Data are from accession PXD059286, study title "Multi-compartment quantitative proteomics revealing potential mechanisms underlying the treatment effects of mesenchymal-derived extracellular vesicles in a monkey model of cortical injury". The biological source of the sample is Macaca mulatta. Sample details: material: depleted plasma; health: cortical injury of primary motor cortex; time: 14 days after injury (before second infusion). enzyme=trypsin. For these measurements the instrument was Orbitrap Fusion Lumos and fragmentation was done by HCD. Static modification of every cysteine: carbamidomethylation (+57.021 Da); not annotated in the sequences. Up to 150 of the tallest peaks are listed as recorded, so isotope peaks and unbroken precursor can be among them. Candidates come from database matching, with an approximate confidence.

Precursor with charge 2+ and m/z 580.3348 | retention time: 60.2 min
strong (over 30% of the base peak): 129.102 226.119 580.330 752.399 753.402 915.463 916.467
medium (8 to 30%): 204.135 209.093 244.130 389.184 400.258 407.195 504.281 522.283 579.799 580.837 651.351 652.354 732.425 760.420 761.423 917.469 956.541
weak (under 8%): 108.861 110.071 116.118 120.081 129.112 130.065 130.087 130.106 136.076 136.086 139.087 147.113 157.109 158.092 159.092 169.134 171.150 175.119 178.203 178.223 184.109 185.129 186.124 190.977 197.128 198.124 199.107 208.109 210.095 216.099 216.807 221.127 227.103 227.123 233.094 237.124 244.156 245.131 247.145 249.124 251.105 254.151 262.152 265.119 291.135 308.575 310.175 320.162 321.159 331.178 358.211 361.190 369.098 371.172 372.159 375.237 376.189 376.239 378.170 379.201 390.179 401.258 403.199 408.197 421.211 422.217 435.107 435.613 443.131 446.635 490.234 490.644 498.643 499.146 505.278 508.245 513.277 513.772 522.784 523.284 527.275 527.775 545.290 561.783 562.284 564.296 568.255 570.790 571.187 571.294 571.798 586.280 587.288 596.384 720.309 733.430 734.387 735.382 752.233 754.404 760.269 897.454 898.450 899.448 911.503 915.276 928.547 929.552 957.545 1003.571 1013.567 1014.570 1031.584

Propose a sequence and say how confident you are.
RPYFPVPVGK (prob. 0.99)

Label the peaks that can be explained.
y_1-H2O = 129.102, b_6 = 760.420, y_4 = 400.258, y_2 = 204.135, b_6 13C = 761.423, a_6 = 732.425, b_8 = 956.541, a_8 = 928.547, Imm-Y = 136.076, b_8 13C = 957.545, b_4 = 564.296, a_8 13C = 929.552, b_9 = 1013.567, y_1 = 147.113, a_6 13C = 733.430, b_5(2+) = 331.178, y_2-H2O = 186.124, y_4 13C = 401.258, Imm-F = 120.081, b_9 13C = 1014.570, y_1-NH3 = 130.087, y_9 = 1003.571, y_6 = 596.384

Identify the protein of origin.
Complement factor H (CFH, H9H3P6), residues 342 to 351 (not unique: other genes encoding it, 2).

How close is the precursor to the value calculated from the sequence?
The calculated m/z is 580.3348, so the error is +0.1 ppm.